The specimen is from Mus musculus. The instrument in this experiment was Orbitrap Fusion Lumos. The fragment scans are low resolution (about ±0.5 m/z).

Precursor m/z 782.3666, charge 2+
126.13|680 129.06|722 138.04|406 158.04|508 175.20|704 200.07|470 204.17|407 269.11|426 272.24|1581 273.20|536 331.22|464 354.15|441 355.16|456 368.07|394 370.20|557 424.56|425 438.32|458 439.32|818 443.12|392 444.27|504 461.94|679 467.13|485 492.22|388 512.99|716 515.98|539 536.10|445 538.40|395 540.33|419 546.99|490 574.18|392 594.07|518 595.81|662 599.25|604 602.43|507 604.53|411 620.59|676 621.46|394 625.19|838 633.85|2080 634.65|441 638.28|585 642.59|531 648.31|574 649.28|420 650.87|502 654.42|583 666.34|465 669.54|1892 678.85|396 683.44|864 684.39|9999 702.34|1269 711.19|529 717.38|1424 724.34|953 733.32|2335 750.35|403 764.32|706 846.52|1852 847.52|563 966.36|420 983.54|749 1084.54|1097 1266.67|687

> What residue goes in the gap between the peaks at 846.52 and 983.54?
Difference 137.02, in line with histidine (H) (residue mass 137.06).

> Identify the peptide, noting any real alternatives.
* KAS[+79.9663]LTHEQQQSAR, 98%

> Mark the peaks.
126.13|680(?) 129.06|722(?) 138.04|406(?) 158.04|508(?) 175.20|704(y1) 200.07|470(b2) 204.17|407(?) 269.11|426(b3-98) 272.24|1581(?) 273.20|536(?) 331.22|464(?) 354.15|441(?) 355.16|456(?) 368.07|394(?) 370.20|557(?) 424.56|425(?) 438.32|458(?) 439.32|818(b8-98^2) 443.12|392(?) 444.27|504(y4-17) 461.94|679(?) 467.13|485(?) 492.22|388(?) 512.99|716(?) 515.98|539(?) 536.10|445(?) 538.40|395(?) 540.33|419(?) 546.99|490(?) 574.18|392(?) 594.07|518(?) 595.81|662(?) 599.25|604(?) 602.43|507(?) 604.53|411(?) 620.59|676(?) 621.46|394(?) 625.19|838(?) 633.85|2080(y11-98^2) 634.65|441(?) 638.28|585(?) 642.59|531(?) 648.31|574(?) 649.28|420(?) 650.87|502(?) 654.42|583(?) 666.34|465(?) 669.54|1892(y12-98^2) 678.85|396(?) 683.44|864(?) 684.39|9999(?) 702.34|1269(?) 711.19|529(?) 717.38|1424(y6) 724.34|953(?) 733.32|2335(precursor-98^2) 750.35|403(?) 764.32|706(?) 846.52|1852(y7) 847.52|563(?) 966.36|420(?) 983.54|749(y8) 1084.54|1097(y9) 1266.67|687(y11-98)

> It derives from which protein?
MICOS complex subunit Mic25 (Chchd6, Q91VN4), residues 162 to 174.

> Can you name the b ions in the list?
b2.